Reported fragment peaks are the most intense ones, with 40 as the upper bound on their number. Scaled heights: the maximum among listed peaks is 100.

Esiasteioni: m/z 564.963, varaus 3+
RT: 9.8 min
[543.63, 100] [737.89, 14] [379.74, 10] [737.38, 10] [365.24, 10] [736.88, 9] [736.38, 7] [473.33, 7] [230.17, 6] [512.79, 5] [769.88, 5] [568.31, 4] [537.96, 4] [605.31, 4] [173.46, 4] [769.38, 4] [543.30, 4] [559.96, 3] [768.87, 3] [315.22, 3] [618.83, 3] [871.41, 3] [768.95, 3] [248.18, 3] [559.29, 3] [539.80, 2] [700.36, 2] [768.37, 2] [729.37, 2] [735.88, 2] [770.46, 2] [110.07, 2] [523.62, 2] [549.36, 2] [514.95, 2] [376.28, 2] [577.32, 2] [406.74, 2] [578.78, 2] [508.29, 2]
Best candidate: [TMT6plex]-YM[Oxidation]EHEERPK[TMT6plex]
Probability correct: 0.99
Modifications: a TMT 6/10/11-plex tag on the N-terminus, oxidation on M2 and a TMT 6/10/11-plex tag on K9
Formula: C68[13C]8H119N17[15N]2O22S
Intensity explained: 61%
Cleavages seen: 5 of 8
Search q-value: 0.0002
Peak assignments:
[543.63, 100] [prec-CH4SO(3+)] [737.89, 14] [?] [379.74, 10] [y4(2+)] [737.38, 10] [?] [365.24, 10] [a1] [736.88, 9] [?] [736.38, 7] [?] [473.33, 7] [y2] [230.17, 6] [tag ion] [512.79, 5] [y6(2+)] [769.88, 5] [?] [568.31, 4] [y7-H2O(2+)] [537.96, 4] [?] [605.31, 4] [b3-CH4SO] [173.46, 4] [?] [769.38, 4] [?] [543.30, 4] [?] [559.96, 3] [?] [768.87, 3] [?] [315.22, 3] [y3(2+)] [618.83, 3] [?] [871.41, 3] [b5-CH4SO] [768.95, 3] [?] [248.18, 3] [?] [559.29, 3] [prec-NH3(3+)] [539.80, 2] [?] [700.36, 2] [?] [768.37, 2] [?] [729.37, 2] [?] [735.88, 2] [?] [770.46, 2] [?] [110.07, 2] [imm(H)] [523.62, 2] [?] [549.36, 2] [?] [514.95, 2] [?] [376.28, 2] [y1] [577.32, 2] [?] [406.74, 2] [?] [578.78, 2] [?] [508.29, 2] [?]

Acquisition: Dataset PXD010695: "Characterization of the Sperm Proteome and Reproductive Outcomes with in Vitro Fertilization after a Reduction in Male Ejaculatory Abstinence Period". Sampled organism(s): Homo sapiens. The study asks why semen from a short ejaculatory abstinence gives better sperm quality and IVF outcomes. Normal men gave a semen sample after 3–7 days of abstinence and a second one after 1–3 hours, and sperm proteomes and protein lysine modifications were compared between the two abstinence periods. Recorded for this sample: material: sperm from semen; clinical group: normal. The peptides result from digestion with trypsin. MS/MS on Orbitrap Fusion, fragmentation by HCD.